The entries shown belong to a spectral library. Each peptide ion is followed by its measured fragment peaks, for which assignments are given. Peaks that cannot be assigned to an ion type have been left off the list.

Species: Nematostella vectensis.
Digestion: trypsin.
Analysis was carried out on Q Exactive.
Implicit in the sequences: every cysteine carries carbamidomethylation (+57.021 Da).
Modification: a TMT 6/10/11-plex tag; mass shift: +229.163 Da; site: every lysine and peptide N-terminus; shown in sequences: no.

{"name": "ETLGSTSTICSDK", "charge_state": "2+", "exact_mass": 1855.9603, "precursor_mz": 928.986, "ms2": [[230.169,100,"cleaved tag"],[331.216,17,"a1"],[359.211,38,"b1"],[376.274,85,"y1"],[432.264,7,"a2"],[460.259,25,"b2"],[491.301,8,"y2"],[545.345,10,"a3"],[573.342,20,"b3"],[578.334,12,"y3"],[630.364,15,"b4"],[689.404,5,"a5"],[717.393,11,"b5"],[738.362,25,"y4"],[818.444,10,"b6"],[851.445,9,"y5"],[905.472,9,"b7"],[952.492,8,"y6"],[988.510,9,"b8-H2O"],[1006.521,11,"b8"],[1039.526,12,"y7"],[1101.597,6,"b9-H2O"],[1119.605,8,"b9"],[1140.574,7,"y8"],[1227.603,9,"y9"],[1279.633,5,"b10"],[1284.624,25,"y10"],[1397.706,8,"y11"],[1481.694,24,"b12"],[1498.756,12,"y12"]]}
Match confidence: almost certain

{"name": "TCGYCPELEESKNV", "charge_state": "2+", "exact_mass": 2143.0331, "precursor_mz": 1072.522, "ms2": [[230.170,100,"cleaved tag"],[331.217,20,"b1"],[491.248,12,"b2"],[548.270,13,"b3"],[676.417,18,"y4"],[683.336,19,"a4"],[711.332,23,"b4"],[805.459,15,"y5"],[843.367,24,"a5"],[871.361,32,"b5"],[934.502,11,"y6"],[956.963,13,"b12++"],[1047.583,9,"y7"],[1097.458,15,"b7"],[1210.547,8,"b8"],[1273.681,40,"y9"],[1339.581,11,"b9"],[1433.710,14,"y10"],[1468.620,9,"b10"],[2026.958,19,"b13"]]}
Match confidence: almost certain

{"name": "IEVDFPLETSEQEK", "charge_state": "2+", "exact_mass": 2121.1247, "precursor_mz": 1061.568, "ms2": [[102.055,12,"Imm-E"],[120.081,9,"Imm-F"],[201.123,5,"int EV-CO"],[229.118,6,"int EV"],[230.169,100,"cleaved tag"],[315.258,25,"a1"],[343.253,29,"b1"],[376.274,36,"y1"],[444.302,10,"a2"],[472.295,48,"b2"],[505.318,11,"y2"],[543.369,4,"a3"],[571.366,10,"b3"],[633.377,8,"y3"],[686.389,83,"b4"],[805.463,7,"a5"],[833.458,24,"b5"],[849.449,8,"y5"],[950.493,14,"y6"],[1043.604,4,"b7"],[1079.536,7,"y7"],[1172.633,5,"b8"],[1289.672,23,"y9"],[1436.733,9,"y10"]]}
Match confidence: almost certain

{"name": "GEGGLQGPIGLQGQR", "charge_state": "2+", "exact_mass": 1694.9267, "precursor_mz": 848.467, "ms2": [[112.087,8,"Imm-R-NH3"],[158.092,8,"y1-NH3"],[175.118,47,"y1"],[230.169,100,"cleaved tag"],[287.190,15,"b1"],[343.171,8,"y3-NH3"],[360.198,12,"y3"],[388.237,15,"a2"],[416.232,23,"b2"],[473.254,14,"b3"],[488.257,9,"y4"],[530.276,22,"b4"],[615.364,22,"a5"],[643.358,33,"b5"],[658.359,17,"y6"],[743.422,13,"a6"],[771.416,44,"b6"],[828.438,35,"b7"],[868.495,18,"y8"],[908.490,8,"y9-NH3"],[925.517,38,"y9"],[1010.578,15,"a9"],[1036.545,8,"y10-NH3"],[1038.573,16,"b9"],[1053.580,14,"y10"],[1095.593,20,"b10"],[1223.680,9,"y12"],[1280.701,35,"y13"],[1409.740,9,"y14"]]}
Match confidence: almost certain

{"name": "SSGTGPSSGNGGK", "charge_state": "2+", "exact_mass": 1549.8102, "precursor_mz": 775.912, "ms2": [[230.170,100,"cleaved tag"],[289.207,10,"a1"],[317.201,22,"b1"],[376.239,6,"a2"],[376.275,18,"y1"],[404.234,14,"b2"],[433.297,9,"y2"],[461.255,14,"b3"],[466.755,5,"y8++"],[490.317,14,"y3"],[534.307,12,"a4"],[562.302,23,"b4"],[591.330,4,"a5"],[604.360,7,"y4"],[619.323,18,"b5"],[661.381,20,"y5"],[748.412,14,"y6"],[803.408,8,"b7"],[835.442,6,"y7"],[862.444,5,"a8"],[890.439,7,"b8"],[932.496,20,"y8"],[989.519,28,"y9"],[1061.506,11,"b10"],[1090.567,8,"y10"],[1118.522,5,"b11"],[1147.592,14,"y11"],[1175.544,4,"b12"],[1234.618,14,"y12"]]}
Match confidence: almost certain

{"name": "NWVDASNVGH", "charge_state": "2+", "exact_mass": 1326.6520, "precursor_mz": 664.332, "ms2": [[110.071,81,"Imm-H"],[156.076,100,"y1"],[195.087,20,"y2-H2O"],[202.081,2,"int SN"],[213.097,68,"y2"],[230.169,26,"cleaved tag"],[312.165,7,"y3"],[316.217,4,"a1"],[344.212,16,"b1"],[502.295,8,"a2"],[530.290,22,"b2"],[584.278,2,"y6"],[601.364,3,"a3"],[629.360,16,"b3"],[727.358,2,"b4-NH3"],[744.385,43,"b4"],[815.421,19,"b5"],[874.460,4,"a6"],[884.443,8,"b6-H2O"],[902.453,18,"b6"],[988.502,8,"a7"],[998.485,8,"b7-H2O"],[999.467,3,"b7-NH3"],[1016.496,34,"b7"],[1087.569,3,"a8"],[1115.564,6,"b8"],[1172.584,7,"b9"]]}
Match confidence: almost certain